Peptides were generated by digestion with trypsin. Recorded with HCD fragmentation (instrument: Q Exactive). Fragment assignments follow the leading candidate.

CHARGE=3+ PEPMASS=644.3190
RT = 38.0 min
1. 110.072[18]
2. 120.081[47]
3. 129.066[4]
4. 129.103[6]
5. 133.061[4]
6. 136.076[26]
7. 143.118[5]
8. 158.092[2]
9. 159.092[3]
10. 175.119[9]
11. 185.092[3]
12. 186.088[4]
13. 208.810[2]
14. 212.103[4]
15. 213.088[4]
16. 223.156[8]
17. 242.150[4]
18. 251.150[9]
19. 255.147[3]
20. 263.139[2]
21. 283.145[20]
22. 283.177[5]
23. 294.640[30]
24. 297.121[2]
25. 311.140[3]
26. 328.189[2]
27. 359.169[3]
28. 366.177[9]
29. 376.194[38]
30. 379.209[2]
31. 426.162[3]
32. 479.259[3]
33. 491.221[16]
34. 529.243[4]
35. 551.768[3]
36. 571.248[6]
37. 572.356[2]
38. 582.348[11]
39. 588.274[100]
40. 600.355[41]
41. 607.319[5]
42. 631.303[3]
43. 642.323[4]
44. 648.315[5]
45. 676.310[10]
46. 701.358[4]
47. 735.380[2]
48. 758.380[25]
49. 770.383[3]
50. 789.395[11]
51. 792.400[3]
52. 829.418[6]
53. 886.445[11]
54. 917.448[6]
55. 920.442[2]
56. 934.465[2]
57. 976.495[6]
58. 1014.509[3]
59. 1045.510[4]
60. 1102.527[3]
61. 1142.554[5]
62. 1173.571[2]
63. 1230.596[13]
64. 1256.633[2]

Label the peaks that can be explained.
175.12 y_1 +R, 376.19 y_3 +SN, 491.22 y_4 +D, 588.27 y_5 +P, 294.64 y_5++, 701.36 y_6 +L, 758.38 y_7 +G, 829.42 y_8 +A, 886.45 y_9 +G, 1142.55 y_11 +QQ, 311.14 b_2 +FY, 426.16 b_3 +D, 676.31 b_5 +LH, 789.40 b_6 +I, 917.45 b_7 +Q, 1045.51 b_8 +Q, 1102.53 b_9 +G, 551.77 b_9++, 1173.57 b_10 +A, 1230.60 b_11 +G, 158.09 y_1-NH3, 359.17 y_3-NH3, 571.25 y_5-NH3, 283.15 a_2, 648.32 a_5, 129.07 internal GA, 185.09 internal PD-CO, 186.09 internal QG, 213.09 internal PD, 223.16 internal LH-CO, 242.15 internal IQ, 251.15 internal LH, 366.18 internal DLH, 379.21 internal HIQ, 479.26 internal DLHI, 529.24 internal YDLH, 110.07 imm H, 120.08 imm F, 136.08 imm Y

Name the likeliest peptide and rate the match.
FYDLHIQQGAGLPDSNR
Chance of being right: 99%

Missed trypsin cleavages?
No missed cleavages.